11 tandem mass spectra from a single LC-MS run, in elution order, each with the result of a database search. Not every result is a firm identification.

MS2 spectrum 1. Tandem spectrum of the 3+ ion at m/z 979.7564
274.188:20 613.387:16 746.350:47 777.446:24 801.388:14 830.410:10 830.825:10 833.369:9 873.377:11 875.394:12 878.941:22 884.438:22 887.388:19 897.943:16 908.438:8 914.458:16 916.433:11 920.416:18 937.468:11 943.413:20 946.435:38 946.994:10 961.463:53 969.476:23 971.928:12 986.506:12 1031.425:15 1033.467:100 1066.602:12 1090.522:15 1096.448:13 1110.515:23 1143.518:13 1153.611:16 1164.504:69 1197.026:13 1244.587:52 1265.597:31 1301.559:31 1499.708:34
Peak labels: y2 +VR 274.188 | y6 746.350 | y7 +E 875.394 | y8 +A 946.435 | y9 +S 1033.467 | y10 +M 1164.504 | y11 +H 1301.559 | y21^2 1110.515 | b11 1031.425 | y17-18^2 887.388
Putative IDs: {"TGDAAEGDKDANAAAGGYHMSAEPEMDVR isolated at M+1": "70%", "TGDAAEGDKDAN(+0.98)AAAGGYHMSAEPEMDVR": "20%"}
The 1 Da shift has two readings: isotope or deamidation.

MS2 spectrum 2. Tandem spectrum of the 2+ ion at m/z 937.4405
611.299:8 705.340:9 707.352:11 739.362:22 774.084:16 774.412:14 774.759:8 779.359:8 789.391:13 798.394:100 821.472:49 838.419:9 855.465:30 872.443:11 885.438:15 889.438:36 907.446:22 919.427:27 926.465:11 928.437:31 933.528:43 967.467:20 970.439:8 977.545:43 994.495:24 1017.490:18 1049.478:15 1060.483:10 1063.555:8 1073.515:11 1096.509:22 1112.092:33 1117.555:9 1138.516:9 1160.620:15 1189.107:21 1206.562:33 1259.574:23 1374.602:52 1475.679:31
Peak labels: y5 739.362 | y6 +V 838.419 | y7 +E 967.467 | y8 +E 1096.509 | y9 +Y 1259.574 | y10 +D 1374.602
Putative IDs: {"LQQQDYEEVYIQC(+57.02)R isolated at M+2": "90%"}

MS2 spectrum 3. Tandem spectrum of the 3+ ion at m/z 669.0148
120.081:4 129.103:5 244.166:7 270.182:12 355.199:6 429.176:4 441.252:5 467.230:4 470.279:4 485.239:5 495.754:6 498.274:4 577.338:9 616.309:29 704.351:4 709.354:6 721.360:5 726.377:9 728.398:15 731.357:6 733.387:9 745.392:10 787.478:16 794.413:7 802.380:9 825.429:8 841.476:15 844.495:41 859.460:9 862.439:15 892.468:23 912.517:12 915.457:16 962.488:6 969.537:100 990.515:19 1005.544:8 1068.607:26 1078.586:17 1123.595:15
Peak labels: y5 616.309 | y7 +AD 802.380 | y8 +L 915.457 | b7 733.387 | b8 +E 862.439 | b9 +Q 990.515 | b9^2 495.754 | y1-18 129.103
Putative IDs: {"KAHEGPLEQVLADPEGWK isolated at M+1": "90%"}

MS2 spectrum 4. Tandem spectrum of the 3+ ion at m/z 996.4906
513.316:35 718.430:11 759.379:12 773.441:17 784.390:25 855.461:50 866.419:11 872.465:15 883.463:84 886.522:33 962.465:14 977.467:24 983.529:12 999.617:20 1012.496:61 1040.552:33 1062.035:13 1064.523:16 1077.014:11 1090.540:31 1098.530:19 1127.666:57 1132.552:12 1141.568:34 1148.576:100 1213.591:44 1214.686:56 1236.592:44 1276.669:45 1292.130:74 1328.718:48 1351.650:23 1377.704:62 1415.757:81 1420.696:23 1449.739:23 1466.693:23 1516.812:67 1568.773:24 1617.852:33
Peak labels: y5 513.316 | y7 +MD 759.379 | y8 +I 872.465 | y10 +FE 1148.576 | y11 +K 1276.669 | y12 +T 1377.704 | y18^2 1012.496 | y19^2 +V 1062.035 | y25^2 1292.130 | y21-17^2 1132.552
Putative IDs: {"TETAGTGSSAVTDSETLTKFEIMDGAPIR isolated at M+2": "90%"}

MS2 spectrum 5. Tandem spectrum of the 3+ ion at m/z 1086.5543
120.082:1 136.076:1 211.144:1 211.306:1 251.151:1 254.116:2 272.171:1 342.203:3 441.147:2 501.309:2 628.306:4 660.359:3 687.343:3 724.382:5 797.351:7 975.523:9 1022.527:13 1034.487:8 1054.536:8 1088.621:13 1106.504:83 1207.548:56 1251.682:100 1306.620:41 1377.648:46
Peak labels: y10 1106.504 | y11 +T 1207.548 | y12 +V 1306.620 | y13 +A 1377.648 | b2 +HI 251.151 | b9 975.523 | b10 +L 1088.621 | b11 +Y 1251.682 | internal-IP 211.144 | internal-DLL 342.203 | imm(F) 120.082 | imm(Y) 136.076
Putative IDs: {"HIPTAINDLLYPSC(+57.02)IAVAVTPNVGEGAC(+57.02)FR isolated at M+2": "90%"}

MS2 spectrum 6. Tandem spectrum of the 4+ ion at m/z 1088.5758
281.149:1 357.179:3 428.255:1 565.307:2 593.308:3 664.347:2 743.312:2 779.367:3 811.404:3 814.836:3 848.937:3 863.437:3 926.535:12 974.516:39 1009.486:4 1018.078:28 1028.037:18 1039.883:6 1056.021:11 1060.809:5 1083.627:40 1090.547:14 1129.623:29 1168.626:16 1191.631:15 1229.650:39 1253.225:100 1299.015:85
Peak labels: y19^2 1018.078 | y22^2 +SVD 1168.626 | y34^3 1229.650 | y36^3 +HA 1299.015 | y38^4 +DV 1028.037 | b3 +LQD 357.179 | b5 +VH 593.308 | b6 +A 664.347 | b7 +D 779.367 | a5 565.307
Putative IDs: {"LQDVHADADVLERPQLVDSVDAQAAERPLDGLEQALLLAR isolated at M+1": "55%", "something else": "45%"}

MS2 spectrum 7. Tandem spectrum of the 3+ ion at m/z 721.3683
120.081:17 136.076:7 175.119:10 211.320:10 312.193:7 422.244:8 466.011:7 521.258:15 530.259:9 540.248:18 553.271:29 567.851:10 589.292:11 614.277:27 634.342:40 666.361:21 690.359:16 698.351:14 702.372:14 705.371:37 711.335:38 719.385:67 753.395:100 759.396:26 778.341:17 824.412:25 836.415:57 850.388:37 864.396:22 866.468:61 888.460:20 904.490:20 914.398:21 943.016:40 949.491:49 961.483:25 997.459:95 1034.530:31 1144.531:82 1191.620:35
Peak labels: y1 +R 175.119 | y4 +MNT 521.258 | y5 +L 634.342 | y6 +A 705.371 | y7 +M 836.415 | y8 +I 949.491 | y10 +EI 1191.620 | b7-17 850.388 | b9-18^2 540.248
Putative IDs: {"QLLDEMHTEIIMALMNTR isolated at M+3": "90%"}

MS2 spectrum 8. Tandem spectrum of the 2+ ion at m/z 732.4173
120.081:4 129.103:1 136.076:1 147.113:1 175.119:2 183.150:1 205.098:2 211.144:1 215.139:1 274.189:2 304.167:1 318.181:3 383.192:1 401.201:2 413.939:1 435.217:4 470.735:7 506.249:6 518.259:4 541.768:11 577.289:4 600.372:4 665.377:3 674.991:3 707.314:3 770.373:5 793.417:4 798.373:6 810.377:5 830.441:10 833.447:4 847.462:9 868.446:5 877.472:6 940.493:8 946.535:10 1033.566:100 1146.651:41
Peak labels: y1 +R 175.119 | y2 +V 274.189 | y6 847.462 | y7 +V 946.535 | y8 +S 1033.566 | y9 +L 1146.651 | b2 +FG 205.098 | b3 +L 318.181 | y6-17 830.441 | internal-LSVW(+31.99) 518.259 | imm(F) 120.081
Putative IDs: {"FGLLSVW(+31.99)LLEVR": "65%", "something else": "35%"}

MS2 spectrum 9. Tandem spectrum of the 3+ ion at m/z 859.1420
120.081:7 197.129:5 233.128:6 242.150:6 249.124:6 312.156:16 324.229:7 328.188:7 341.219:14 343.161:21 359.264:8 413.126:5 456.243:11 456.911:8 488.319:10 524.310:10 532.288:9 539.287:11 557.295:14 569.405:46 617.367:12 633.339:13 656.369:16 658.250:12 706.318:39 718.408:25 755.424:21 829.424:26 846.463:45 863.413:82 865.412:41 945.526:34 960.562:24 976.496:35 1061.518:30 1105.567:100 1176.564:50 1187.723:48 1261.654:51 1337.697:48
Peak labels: y3 +IVK 359.264 | y5 +PL 569.405 | y8 +DLY 960.562 | y10 +LN 1187.723 | b4 343.161 | b9 865.412 | b11 +PV 1061.518 | b12 +D 1176.564 | internal-PVD 312.156 | internal-PLI 324.229 | internal-VDL 328.188 | internal-LNDL 456.243 | internal-PVDLV 524.310
Putative IDs: {"GVGEH(+57.02)IGGTPVDLVLNDLYPLIVK": "35%", "something else": "65%"}

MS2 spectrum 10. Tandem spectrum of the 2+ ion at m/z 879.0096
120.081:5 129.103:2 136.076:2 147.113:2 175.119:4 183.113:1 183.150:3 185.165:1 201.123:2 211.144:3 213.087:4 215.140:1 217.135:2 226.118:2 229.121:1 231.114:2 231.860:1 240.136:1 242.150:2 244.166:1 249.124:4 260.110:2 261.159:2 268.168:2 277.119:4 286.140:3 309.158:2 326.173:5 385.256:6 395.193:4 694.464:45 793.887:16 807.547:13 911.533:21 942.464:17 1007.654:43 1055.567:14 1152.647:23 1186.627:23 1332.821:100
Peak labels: y1 +R 175.119 | y3 +PL 385.256 | y6 +PLV 694.464 | y7 +L 807.547 | y9 +SL 1007.654 | y12 +PDL 1332.821 | b2 +EF 277.119 | a2 249.124 | internal-LS-18 183.113 | internal-LP-28 183.150 | internal-LS 201.123 | internal-LP 211.144 | internal-PD 213.087 | internal-DL 229.121 | internal-PDL 326.173 | imm(F) 120.081
Putative IDs: {"EFFPDLSLLPLVPLR isolated at M+1": "99%"}

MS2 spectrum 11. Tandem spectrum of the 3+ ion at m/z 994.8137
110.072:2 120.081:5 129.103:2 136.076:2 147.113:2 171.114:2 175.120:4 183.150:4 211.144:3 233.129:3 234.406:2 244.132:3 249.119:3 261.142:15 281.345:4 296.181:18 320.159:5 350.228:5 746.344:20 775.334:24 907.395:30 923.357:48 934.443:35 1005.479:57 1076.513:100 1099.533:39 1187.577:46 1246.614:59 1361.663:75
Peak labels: y1 +R 175.120 | y6 746.344 | y8 +ST 934.443 | y9 +A 1005.479 | y10 +A 1076.513 | y12 +AV 1246.614 | y13 +D 1361.663 | a2 233.129 | internal-AV 171.114 | internal-PL-28 183.150 | internal-PL 211.144 | internal-TAF 320.159 | imm(H) 110.072 | imm(F) 120.081 | imm(Y) 136.076
Putative IDs: {"YPPLEETEEVTAFLDAVAASTTGHFER isolated at M+2": "90%"}

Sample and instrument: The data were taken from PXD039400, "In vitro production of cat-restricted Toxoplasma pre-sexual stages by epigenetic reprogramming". The study's record names Homo sapiens and Toxoplasma gondii RH. The study tests whether the transcription factors AP2XII-1 and AP2XI-2 repress merozoite genes in Toxoplasma tachyzoites. Human fibroblasts were infected with an RH strain in which both factors carry auxin-inducible degrons. The cells were treated with indole-3-acetic acid for 24, 32 or 48 h or mock-treated, and whole-proteome changes were measured in three biological replicates per condition. Experimental condition: strain: RH AP2XII-1 mAID / AP2XI-2 mAID; material: infected human foreskin fibroblast cells; genotype: AP2XII-1 and AP2XI-2 conditional double knockdown (auxin-inducible degron); treatment: indole-3-acetic acid (AP2 depletion); time: 48 h; medium: DMEM with 10% fetal bovine serum. Proteins were proteolysed with trypsin. Acquired on Q Exactive HF.